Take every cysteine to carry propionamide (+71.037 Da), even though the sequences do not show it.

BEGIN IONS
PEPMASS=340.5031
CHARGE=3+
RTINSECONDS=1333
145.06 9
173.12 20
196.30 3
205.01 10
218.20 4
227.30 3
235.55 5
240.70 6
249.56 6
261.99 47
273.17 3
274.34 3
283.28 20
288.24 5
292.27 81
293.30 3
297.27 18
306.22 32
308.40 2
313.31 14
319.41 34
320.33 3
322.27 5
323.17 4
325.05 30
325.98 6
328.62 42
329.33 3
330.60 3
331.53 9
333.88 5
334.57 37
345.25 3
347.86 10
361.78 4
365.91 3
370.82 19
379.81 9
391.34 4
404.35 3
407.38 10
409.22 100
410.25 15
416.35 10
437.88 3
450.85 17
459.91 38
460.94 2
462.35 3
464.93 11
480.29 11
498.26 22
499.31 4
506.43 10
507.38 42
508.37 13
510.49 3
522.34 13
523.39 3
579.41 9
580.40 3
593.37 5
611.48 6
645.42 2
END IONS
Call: TSHTAIM[Oxidation]SR [0.99]
Modifications: oxidation on M7
Formula: C40H70N14O15S
Explained intensity: 46%
Backbone bonds with an ion: 6 of 8
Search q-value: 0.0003
Source protein: Phosphoenolpyruvate-protein phosphotransferase (ptsI, Q183J1)
Protein positions: 186-194
Protein's organism: Clostridioides difficile
Neutral mass: 1018.487 Da
Residues the ladder does not order: T4-A5, S8-R9
Peak annotations: {"y2 or y4²⁺": 261.99, "y5²⁺ or b6-H2O²⁺": 297.27, "b6²⁺": 306.22, "parent-H2O³⁺": 334.57, "y6²⁺": 347.86, "b7-H2O²⁺": 370.82, "b7²⁺": 379.81, "y3": 409.22, "y3 M+1": 410.25, "y7²⁺": 416.35, "y8-H2O²⁺": 450.85, "y8²⁺": 459.91, "b5-H2O": 480.29, "b5": 498.26, "b5 M+1": 499.31, "y4": 522.34, "y4 M+1": 523.39, "b6": 611.48}

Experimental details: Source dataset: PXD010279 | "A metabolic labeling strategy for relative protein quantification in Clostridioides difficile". The sample material stems from Clostridioides difficile 630. Sample details: strain: 630Δerm; material: cells; extract: cytosolic protein fraction; medium: brain heart infusion (BHI) complex medium; time: late exponential phase; internal standard: 15N-labelled cells grown on 15N-CDCM. The sample was digested using trypsin. Acquired on LTQ Orbitrap Velos with CID. Fragments were measured at unit resolution, so match them within 0.5 m/z.